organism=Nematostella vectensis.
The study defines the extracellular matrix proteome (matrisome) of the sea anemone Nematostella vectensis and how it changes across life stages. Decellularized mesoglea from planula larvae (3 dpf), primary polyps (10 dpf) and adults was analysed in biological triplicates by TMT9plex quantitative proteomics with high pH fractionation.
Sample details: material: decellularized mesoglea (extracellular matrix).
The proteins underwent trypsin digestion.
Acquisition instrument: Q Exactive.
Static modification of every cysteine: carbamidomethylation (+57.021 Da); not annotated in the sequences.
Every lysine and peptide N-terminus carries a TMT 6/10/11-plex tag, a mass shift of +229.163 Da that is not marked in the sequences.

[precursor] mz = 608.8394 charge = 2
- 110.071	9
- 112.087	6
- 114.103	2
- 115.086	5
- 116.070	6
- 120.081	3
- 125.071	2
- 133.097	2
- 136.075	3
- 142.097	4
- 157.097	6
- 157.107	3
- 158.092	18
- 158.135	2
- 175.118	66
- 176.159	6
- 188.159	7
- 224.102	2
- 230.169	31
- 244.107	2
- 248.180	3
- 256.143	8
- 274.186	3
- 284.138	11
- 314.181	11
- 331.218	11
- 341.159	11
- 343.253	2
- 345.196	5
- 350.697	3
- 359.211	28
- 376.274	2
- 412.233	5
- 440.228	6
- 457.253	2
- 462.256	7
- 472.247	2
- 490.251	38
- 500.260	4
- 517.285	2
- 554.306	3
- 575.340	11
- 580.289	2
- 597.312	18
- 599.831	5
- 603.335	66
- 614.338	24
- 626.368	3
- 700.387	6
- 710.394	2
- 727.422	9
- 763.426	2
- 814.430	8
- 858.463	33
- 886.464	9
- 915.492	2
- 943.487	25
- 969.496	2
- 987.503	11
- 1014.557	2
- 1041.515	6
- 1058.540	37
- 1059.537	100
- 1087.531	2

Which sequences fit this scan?
EMLPWGVR
Match probability: 0.99

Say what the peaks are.
imm R-NH3 112.087
internal GV 157.097
y1-H2O 157.107
y1-NH3 158.092
y1 175.118
whole tag 230.169
internal WG 244.107
internal PW-CO 256.143
y2 274.186
internal PW 284.138
y3-NH3 314.181
a1 331.218
internal PWG 341.159
b1 359.211
internal PWGV 440.228
a2 462.256
b2 490.251
y4-NH3 500.260
y4 517.285
a3 575.340
y5-NH3 597.312
parent-H2O++ 599.831
b3 603.335
y5 614.338
b4 700.387
y6-NH3 710.394
y6 727.422
y7 858.463
b5 886.464
a6 915.492
b6 943.487

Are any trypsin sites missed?
No missed cleavages.

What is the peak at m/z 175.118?
The peak at m/z 175.118 is the ion y1, which here means the last residue (R), charge 1+.